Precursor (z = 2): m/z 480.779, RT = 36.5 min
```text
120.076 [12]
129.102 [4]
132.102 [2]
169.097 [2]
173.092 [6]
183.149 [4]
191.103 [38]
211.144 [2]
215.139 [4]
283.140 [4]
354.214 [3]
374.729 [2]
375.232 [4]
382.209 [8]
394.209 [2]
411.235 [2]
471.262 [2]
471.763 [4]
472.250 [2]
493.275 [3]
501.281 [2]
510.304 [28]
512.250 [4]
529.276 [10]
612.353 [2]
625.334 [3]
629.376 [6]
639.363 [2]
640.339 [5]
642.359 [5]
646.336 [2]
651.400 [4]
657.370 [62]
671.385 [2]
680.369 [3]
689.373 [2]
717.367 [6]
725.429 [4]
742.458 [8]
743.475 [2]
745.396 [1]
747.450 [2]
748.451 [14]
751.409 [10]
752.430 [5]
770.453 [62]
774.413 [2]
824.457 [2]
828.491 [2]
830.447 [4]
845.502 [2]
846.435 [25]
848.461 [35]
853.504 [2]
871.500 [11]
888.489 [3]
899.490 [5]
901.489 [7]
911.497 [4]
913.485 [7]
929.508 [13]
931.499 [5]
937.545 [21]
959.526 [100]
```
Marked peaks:
m/z 173.09: y2-H2O
m/z 191.10: y2
m/z 283.14: int(PAN)
m/z 382.21: int(PANV)
m/z 394.21: b4-NH3
m/z 411.24: b4
m/z 493.28: b5-NH3
m/z 510.30: b5
m/z 529.28: int(PANVF)
m/z 629.38: a6
m/z 639.36: b6-H2O
m/z 640.34: b6-NH3
m/z 642.36: int(PANVFI)
m/z 657.37: b6
m/z 742.46: a7
m/z 770.45: b7
m/z 853.50: b8-H2O
m/z 871.50: b8
Putative peptide: KPANVFITA
Match confidence: 0.99
Molecular formula: C45H73N11O12; Share of listed intensity explained: 43%

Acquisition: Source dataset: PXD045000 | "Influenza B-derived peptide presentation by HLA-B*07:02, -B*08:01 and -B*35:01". Taxonomy: Homo sapiens. Conditions of this sample: strain: C1R.B*07:02; material: B-lymphoblastoid cells; genotype: transfected with HLA-B*07:02; treatment: uninfected; extract: HLA class I peptides immunopurified with W6/32 antibody; fraction: pool 6. The peptides were analyzed without enzymatic digestion. The instrument was Q Exactive.